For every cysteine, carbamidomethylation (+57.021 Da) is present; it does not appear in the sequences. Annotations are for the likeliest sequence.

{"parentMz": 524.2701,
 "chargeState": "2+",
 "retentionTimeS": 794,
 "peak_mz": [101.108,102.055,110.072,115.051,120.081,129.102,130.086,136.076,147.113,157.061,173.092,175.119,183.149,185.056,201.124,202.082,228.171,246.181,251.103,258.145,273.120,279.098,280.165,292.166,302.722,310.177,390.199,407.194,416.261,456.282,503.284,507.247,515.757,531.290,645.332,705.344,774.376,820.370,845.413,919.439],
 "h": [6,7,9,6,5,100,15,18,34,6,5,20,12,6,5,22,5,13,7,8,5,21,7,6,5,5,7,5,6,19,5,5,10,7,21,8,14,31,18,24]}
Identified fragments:
a1+	101.108
y1-H2O+	129.102
y1-NH3+	130.086
y1+	147.113
b2+	228.171
y2-H2O+	258.145
y3+	390.199
y4+	503.284
p-NH3++	515.757
y6+	705.344
y7+	820.370
y8+	919.439
Ranked matches:
* KVDSDLNQ(+0.98)K, probability 0.90
* KVDSDLN(+0.98)QK, probability 0.10
Same sequence; the site is what is uncertain.
Modified residues: deamidation on Q8
Elemental formula: C43H74N12O18
Calculated mass: 1046.5244 Da
Error: +1.2 ppm
Intensity explained: 47%
From protein: Periplakin (PPL, O60437)
Residues: 338-346
Taxon: Homo sapiens
Order taken from the database: S4-D5, N7-Q8

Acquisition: Species: Homo sapiens. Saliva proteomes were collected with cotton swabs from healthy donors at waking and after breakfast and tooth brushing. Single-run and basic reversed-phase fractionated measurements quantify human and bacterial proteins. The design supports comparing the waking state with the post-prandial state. Experimental condition: material: saliva; clinical group: healthy; fraction: 8. Protease for the digest: trypsin. The experiment used HCD for fragmentation.